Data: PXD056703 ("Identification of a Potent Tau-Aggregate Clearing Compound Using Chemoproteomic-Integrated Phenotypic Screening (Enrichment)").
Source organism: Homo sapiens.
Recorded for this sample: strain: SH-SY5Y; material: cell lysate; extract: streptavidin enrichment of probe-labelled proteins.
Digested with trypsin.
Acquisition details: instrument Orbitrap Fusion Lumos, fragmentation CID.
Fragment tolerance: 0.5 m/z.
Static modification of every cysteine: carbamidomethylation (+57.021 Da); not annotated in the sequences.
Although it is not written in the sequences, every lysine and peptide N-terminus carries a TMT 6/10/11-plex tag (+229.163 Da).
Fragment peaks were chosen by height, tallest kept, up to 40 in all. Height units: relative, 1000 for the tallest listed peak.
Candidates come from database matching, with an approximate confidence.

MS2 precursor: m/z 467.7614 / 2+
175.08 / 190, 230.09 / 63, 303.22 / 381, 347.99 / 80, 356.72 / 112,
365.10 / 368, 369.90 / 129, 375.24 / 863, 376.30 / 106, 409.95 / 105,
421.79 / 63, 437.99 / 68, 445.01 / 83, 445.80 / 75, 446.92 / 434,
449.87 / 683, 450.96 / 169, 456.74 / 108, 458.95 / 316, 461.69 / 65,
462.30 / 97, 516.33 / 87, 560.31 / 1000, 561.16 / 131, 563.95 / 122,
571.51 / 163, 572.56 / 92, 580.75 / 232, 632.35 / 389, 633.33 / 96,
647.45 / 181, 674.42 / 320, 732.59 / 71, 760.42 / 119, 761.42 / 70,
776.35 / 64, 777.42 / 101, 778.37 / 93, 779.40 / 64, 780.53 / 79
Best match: GTGDSLR - moderate
Peak assignments:
175.08	y1+ +R
375.24	y3+ +SL
560.31	b4+
647.45	b5+ +S
760.42	b6+ +L
458.95	precursor-H2O++
376.30	y3+ M+1
561.16	b4+ M+1
761.42	b6+ M+1